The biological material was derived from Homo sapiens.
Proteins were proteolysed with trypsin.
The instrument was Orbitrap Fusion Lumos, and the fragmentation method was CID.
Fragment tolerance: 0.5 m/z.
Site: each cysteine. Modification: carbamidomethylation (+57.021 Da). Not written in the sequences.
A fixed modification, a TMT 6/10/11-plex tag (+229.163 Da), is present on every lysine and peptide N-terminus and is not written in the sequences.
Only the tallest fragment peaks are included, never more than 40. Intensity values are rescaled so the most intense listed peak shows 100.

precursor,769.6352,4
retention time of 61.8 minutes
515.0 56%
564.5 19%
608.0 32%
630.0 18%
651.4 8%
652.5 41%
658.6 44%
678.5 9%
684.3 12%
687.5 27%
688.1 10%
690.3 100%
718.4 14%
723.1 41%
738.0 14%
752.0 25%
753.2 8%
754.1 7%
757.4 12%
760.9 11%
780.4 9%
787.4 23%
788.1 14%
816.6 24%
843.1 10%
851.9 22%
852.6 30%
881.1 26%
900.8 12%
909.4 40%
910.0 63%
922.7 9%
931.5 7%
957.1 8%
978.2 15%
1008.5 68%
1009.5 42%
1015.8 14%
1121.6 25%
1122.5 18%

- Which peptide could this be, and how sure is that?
  YEEELDLHDEEETSVPGRPGSTK
P(correct): 99%

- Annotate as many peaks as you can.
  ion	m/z
y8++	515.0
y3 or y9++	564.5
y10++	608.0
b8++	630.0
b3	651.4
y16+++	652.5
y11++	658.6
b9++	687.5
y17+++	690.3
y5	718.4
y12++	723.1
b10++	752.0
b4	780.4
y13++	787.4
b11++	816.6
y14-H2O++	843.1
y14++	851.9
b12++	881.1
y15++	909.4
b13-H2O++	922.7
y16++	978.2
b6	1008.5
b6 isotope	1009.5
b7	1121.6
b7 isotope	1122.5

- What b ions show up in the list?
  b3, b4, b6, b7, b8, b9, b10, b11 and b12.

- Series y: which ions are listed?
  y5, y8, y10, y11, y12, y13, y14, y15, y16 and y17.

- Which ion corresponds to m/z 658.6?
  m/z 658.6 corresponds to y11++, i.e. the last 11 residues (TSVPGRPGSTK), charge 2+.

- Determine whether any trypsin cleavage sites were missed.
  The peptide contains none.